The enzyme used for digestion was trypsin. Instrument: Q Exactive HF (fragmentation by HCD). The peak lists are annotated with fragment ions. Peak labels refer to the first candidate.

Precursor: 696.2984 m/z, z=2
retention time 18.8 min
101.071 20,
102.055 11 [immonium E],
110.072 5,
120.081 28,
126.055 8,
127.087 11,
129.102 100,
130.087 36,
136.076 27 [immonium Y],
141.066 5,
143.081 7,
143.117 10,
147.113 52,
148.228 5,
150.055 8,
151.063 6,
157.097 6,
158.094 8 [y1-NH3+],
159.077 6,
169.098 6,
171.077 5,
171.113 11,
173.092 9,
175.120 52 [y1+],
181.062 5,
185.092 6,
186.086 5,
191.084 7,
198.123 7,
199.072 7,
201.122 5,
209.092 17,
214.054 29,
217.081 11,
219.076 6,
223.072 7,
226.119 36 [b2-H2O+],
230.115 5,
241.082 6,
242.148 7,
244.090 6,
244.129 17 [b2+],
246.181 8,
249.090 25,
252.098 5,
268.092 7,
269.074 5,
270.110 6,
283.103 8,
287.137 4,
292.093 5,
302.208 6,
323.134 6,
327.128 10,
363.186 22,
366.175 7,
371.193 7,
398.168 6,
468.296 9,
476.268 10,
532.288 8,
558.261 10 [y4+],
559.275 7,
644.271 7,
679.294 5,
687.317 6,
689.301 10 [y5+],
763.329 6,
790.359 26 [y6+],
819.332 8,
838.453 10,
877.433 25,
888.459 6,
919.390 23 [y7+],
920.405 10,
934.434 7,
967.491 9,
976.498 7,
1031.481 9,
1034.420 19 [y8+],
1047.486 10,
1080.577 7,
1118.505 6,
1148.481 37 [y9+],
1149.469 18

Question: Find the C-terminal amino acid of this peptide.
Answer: R (arginine).

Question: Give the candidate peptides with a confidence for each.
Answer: DKNDETMGYYR (firm, 99%)

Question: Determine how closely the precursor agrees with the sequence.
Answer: The theoretical m/z is 696.2984, which gives an error of -0.1 ppm.

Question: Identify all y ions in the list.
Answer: y1, y4, y5, y6, y7, y8 and y9.